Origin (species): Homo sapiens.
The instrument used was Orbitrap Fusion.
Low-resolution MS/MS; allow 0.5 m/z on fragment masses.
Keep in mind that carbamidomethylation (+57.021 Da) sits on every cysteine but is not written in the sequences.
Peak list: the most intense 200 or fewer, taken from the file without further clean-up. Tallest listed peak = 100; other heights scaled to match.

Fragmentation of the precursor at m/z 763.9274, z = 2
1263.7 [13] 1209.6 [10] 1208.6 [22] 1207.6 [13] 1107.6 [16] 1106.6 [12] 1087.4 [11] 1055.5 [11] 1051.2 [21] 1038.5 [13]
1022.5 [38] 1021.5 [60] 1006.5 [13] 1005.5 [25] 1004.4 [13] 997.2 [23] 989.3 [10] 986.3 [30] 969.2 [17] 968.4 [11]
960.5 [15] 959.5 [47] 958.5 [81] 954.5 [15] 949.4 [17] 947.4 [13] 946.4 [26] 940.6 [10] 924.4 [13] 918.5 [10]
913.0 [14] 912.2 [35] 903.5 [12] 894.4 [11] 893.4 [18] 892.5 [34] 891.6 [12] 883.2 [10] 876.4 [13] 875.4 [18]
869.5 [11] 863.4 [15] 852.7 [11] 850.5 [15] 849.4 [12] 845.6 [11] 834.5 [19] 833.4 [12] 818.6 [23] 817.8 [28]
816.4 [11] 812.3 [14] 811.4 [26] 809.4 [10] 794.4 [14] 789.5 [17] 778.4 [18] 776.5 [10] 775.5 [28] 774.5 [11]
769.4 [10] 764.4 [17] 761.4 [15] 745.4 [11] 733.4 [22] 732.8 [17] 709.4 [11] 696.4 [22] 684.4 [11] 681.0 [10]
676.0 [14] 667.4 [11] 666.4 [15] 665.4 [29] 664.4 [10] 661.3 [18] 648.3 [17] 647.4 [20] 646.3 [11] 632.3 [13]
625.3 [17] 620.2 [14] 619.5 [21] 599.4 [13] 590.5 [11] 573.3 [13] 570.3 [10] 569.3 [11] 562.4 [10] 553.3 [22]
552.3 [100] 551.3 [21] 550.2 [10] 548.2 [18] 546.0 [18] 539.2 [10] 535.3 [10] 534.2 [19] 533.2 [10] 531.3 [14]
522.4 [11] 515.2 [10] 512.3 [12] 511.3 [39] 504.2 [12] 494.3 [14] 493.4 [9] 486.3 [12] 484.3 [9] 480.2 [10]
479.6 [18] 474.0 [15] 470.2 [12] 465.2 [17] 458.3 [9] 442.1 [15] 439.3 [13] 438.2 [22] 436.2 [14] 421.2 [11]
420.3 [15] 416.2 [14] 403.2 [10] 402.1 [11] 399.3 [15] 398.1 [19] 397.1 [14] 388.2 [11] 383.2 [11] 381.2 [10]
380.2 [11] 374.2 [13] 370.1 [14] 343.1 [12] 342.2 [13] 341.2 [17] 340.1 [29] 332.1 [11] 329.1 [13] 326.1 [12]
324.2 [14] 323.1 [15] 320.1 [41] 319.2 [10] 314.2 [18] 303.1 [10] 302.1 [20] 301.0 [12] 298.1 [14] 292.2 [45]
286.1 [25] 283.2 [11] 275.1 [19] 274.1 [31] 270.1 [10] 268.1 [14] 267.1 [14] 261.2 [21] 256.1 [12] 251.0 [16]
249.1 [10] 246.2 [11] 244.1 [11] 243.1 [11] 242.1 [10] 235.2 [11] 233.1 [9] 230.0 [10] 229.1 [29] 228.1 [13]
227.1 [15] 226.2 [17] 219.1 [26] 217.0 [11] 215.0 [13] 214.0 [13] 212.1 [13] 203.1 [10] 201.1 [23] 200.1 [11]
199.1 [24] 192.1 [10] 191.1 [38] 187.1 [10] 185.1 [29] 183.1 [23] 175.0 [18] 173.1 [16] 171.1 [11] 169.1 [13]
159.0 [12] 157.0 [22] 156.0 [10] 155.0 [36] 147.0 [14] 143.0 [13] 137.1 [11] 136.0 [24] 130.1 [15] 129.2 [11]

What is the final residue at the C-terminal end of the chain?
K = lysine.

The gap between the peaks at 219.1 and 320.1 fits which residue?
A gap of 101.0 fits threonine (T), residue mass 101.0.

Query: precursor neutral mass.
Neutral mass: 1525.840 Da; formula: (m/z − 1.00728) × 2.

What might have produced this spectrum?
AFTTTLNLLPYHK[+8.0142] (0.99)

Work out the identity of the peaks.
136.0 [immonium Y], 155.0 [y1], 191.1 [a2], 201.1 [b2-H2O], 219.1 [b2], 274.1 [y2-H2O], 292.2 [y2], 302.1 [b3-H2O], 320.1 [b3], 504.2 [b5-H2O], 534.2 [y4-H2O], 552.3 [y4], 553.3 [y4 isotope], 665.4 [y5], 666.4 [y5 isotope], 778.4 [y6], 892.5 [y7], 893.4 [y7 isotope], 958.5 [b9-NH3], 959.5 [b9-NH3 isotope], 1005.5 [y8], 1006.5 [y8 isotope], 1055.5 [b10-NH3], 1106.6 [y9], 1207.6 [y10]

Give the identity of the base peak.
The ion observed at m/z 552.3 is y4. It represents the last 4 residues (PYHK), charge 1+.